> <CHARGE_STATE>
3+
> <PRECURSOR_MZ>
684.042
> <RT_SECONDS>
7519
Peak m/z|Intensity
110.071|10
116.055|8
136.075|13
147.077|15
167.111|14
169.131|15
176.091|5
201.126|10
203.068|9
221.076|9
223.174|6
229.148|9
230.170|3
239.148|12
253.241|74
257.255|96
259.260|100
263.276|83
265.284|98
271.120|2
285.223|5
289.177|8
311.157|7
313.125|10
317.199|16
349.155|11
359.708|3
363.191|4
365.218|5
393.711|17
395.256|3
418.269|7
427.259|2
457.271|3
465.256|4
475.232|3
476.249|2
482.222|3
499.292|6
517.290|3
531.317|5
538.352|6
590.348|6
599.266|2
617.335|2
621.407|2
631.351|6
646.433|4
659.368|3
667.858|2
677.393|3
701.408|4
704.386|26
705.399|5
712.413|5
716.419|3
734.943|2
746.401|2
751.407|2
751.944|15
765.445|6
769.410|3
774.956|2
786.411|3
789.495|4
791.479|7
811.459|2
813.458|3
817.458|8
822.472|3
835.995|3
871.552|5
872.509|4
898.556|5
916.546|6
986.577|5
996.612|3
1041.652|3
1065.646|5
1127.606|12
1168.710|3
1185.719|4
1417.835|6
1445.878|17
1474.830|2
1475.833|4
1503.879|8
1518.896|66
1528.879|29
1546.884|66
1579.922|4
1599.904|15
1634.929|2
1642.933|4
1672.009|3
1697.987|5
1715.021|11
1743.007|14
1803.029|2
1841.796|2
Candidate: (+304.21)-IDGNLVIRPYTPVSSD
Probability correct: 0.99
Molecular formula: C85[13C]7H149N21[15N]2O29
Bonds covered: 8 of 15
Neutral mass: 2049.104 Da
Cleavage: one end was not made by the enzyme
Peak identities:
mz,ion
136.075,immonium Y
203.068,y2-H2O
221.076,y2
590.348,b3
704.386,b4
813.458,b12-H2O^2
822.472,b12^2
916.546,b6
1168.710,b8-NH3
1185.719,b8
1518.896,a11
1528.879,b11-H2O
1546.884,b11
1715.021,a13
1743.007,b13

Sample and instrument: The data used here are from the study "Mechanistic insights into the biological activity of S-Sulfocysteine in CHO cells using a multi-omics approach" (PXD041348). The biological material was derived from Cricetulus griseus. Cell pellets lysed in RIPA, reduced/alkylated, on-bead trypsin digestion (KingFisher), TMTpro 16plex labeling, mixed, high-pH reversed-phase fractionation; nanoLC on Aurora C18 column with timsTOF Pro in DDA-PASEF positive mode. The peptides result from digestion with trypsin. Measured on timsTOF Pro.